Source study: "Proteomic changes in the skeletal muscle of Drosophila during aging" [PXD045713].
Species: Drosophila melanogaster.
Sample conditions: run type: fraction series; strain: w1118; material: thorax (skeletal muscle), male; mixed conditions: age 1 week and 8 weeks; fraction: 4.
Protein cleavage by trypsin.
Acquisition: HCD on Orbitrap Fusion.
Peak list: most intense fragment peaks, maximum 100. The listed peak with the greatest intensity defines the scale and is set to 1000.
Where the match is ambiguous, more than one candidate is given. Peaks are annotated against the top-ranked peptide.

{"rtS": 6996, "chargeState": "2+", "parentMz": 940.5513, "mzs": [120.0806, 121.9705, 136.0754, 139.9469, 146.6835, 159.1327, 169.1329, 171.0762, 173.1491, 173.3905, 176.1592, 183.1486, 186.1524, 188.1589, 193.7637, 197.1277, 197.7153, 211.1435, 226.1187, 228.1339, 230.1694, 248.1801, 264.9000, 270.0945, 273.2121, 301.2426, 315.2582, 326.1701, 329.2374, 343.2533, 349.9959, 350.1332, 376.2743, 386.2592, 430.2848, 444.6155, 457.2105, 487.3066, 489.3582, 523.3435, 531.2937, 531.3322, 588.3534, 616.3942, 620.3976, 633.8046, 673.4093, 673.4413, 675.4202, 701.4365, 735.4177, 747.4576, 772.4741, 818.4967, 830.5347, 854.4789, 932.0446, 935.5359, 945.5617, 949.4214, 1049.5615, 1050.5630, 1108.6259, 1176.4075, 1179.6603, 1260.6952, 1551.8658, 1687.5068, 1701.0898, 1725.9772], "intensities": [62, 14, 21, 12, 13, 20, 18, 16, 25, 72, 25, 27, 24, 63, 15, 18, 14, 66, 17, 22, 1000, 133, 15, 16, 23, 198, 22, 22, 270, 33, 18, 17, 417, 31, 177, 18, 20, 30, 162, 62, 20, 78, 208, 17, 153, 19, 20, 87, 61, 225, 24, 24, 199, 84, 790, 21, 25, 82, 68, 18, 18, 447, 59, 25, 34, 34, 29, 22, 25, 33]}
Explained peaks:
y1: 376.27
y2: 489.36
y3: 620.40
y5: 830.53
y6: 945.56
y7: 1108.63
y8: 1179.66
y12: 1551.87
b1: 329.24
b2: 430.28
b3: 531.33
b4: 588.35
b5: 701.44
b6: 772.47
b7: 935.54
b8: 1050.56
b10: 1260.70
a1: 301.24
a5: 673.44
internal PL-CO: 183.15
internal PL: 211.14
internal DPL: 326.17
internal AYD: 350.13
internal DPLM: 457.21
imm(Y): 136.08
intact tag: 230.17
Top candidate: [TMT6plex]-VTTGLAYDPLMLK[TMT6plex]
Posterior probability: 99%
Calculated mass: 1879.0895 Da
Matched intensity: 79%